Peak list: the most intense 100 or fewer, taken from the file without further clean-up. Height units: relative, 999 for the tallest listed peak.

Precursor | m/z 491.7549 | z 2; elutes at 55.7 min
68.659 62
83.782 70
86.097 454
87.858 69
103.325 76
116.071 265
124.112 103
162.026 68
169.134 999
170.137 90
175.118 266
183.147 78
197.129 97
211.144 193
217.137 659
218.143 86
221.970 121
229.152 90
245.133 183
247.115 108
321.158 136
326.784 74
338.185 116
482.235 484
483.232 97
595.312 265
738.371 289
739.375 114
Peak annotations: 175.12 -> y(1), 338.19 -> y(2), 738.37 -> y(6), 245.13 -> b(2), 321.16 -> y(2)-NH3, 217.14 -> a(2), 86.10 -> Imm-L/I, 739.38 -> y(6) M+1
Peptide matches: {"MIIGETYR": "45%", "MILGETYR": "45%"}
The I/L forms fit the peaks equally well.
Neutral mass: 981.495 Da

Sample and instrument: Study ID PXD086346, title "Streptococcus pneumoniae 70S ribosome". Derived from Streptococcus pneumoniae TIGR4. Sample details: strain: TIGR4; material: purified 70S ribosome; extract: in-gel trypsin digest, three gel slices. The peptides come from proteins digested with trypsin. The spectra were recorded on Q Exactive HF.